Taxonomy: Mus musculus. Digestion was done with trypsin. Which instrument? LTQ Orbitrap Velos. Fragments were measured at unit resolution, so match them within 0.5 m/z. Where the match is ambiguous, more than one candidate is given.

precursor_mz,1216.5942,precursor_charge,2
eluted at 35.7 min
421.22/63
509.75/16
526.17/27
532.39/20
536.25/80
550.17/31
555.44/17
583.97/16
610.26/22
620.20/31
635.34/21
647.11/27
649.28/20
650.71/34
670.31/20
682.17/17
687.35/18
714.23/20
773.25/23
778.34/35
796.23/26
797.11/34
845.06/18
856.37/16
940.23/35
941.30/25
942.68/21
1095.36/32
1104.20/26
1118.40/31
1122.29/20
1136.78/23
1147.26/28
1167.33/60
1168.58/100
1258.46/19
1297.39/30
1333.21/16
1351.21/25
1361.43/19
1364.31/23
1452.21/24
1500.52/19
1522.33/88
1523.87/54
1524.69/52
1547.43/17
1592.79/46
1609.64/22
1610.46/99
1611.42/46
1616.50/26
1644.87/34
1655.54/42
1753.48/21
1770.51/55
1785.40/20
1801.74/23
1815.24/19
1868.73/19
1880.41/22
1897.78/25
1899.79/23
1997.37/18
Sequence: ITGDYLC[Carbamidomethyl]SPEENIYKIDFVR [99%]
Modifications: carbamidomethylation on C7
Elemental formula: C109H166N26O35S
Calculated monoisotopic mass: 2431.1730 Da
Precursor error: +0.4 ppm
Backbone bonds with an ion: 9 of 19
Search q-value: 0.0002
Protein's organism: Mus musculus
Measured neutral mass: 2431.174 Da
Residues the ladder does not order: I1-Y5, L6-C7, P9-E11, N12-I13, F18-R20
Assigned peaks:
421.22/63 y3
509.75/16 unassigned
526.17/27 unassigned
532.39/20 unassigned
536.25/80 y4
550.17/31 b5
555.44/17 unassigned
583.97/16 unassigned
610.26/22 unassigned
620.20/31 unassigned
635.34/21 unassigned
647.11/27 unassigned
649.28/20 y5
650.71/34 unassigned
670.31/20 unassigned
682.17/17 unassigned
687.35/18 unassigned
714.23/20 unassigned
773.25/23 unassigned
778.34/35 unassigned
796.23/26 unassigned
797.11/34 unassigned
845.06/18 unassigned
856.37/16 unassigned
940.23/35 y7
941.30/25 y7 isotope
942.68/21 unassigned
1095.36/32 unassigned
1104.20/26 unassigned
1118.40/31 b10-H2O
1122.29/20 unassigned
1136.78/23 unassigned
1147.26/28 unassigned
1167.33/60 y9
1168.58/100 unassigned
1258.46/19 unassigned
1297.39/30 unassigned
1333.21/16 unassigned
1351.21/25 unassigned
1361.43/19 b12-H2O
1364.31/23 unassigned
1452.21/24 unassigned
1500.52/19 unassigned
1522.33/88 y12
1523.87/54 unassigned
1524.69/52 unassigned
1547.43/17 unassigned
1592.79/46 unassigned
1609.64/22 y13
1610.46/99 unassigned
1611.42/46 unassigned
1616.50/26 unassigned
1644.87/34 unassigned
1655.54/42 b14
1753.48/21 unassigned
1770.51/55 unassigned
1785.40/20 unassigned
1801.74/23 unassigned
1815.24/19 unassigned
1868.73/19 a16
1880.41/22 unassigned
1897.78/25 unassigned
1899.79/23 unassigned
1997.37/18 unassigned